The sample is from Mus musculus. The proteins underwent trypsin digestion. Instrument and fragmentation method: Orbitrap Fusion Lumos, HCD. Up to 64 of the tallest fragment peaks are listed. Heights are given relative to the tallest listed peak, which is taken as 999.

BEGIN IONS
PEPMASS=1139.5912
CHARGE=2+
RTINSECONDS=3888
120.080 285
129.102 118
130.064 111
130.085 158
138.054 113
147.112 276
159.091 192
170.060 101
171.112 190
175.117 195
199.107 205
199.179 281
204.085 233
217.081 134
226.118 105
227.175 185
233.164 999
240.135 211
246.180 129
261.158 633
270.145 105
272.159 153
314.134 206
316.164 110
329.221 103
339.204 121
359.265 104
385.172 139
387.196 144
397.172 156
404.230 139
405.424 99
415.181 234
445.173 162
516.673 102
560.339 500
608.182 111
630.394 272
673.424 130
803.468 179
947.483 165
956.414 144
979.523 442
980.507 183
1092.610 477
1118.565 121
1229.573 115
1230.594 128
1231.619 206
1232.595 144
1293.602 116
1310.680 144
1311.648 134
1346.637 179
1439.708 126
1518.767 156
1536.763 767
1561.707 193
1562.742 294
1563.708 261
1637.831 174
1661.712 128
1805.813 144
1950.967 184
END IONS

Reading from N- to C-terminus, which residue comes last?
Residue: arginine (R).

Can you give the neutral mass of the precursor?
A neutral mass of 2277.168 Da follows from (m/z − 1.00728) × 2.

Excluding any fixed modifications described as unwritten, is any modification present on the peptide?
Yes, the peptide carries dioxidation on W10.

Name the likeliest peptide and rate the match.
LLTPTDTPEW[Dioxidation]LSFDVTGVVR - 0.90

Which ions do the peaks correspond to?
175.117 → y1
630.394 → y6
979.523 → y9
1092.610 → y10
1310.680 → y11
1439.708 → y12
1536.763 → y13
1637.831 → y14
1950.967 → y17
227.175 → b2
1518.767 → y13-18
199.179 → a2
314.134 → internal-PTD
415.181 → internal-TPTD
445.173 → internal-PEW[Dioxidation]
120.080 → imm F
159.091 → imm W

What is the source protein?
Transforming growth factor beta-1 proprotein (Tgfb1, P04202), residues 186 to 205.

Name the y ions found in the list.
y1, y6, y9, y10, y11, y12, y13, y14 and y17.

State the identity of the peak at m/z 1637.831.
The ion y14 gives the peak at m/z 1637.831; it corresponds to the last 14 residues (TPEWLSFDVTGVVR), charge 1+.

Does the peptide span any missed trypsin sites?
There are none.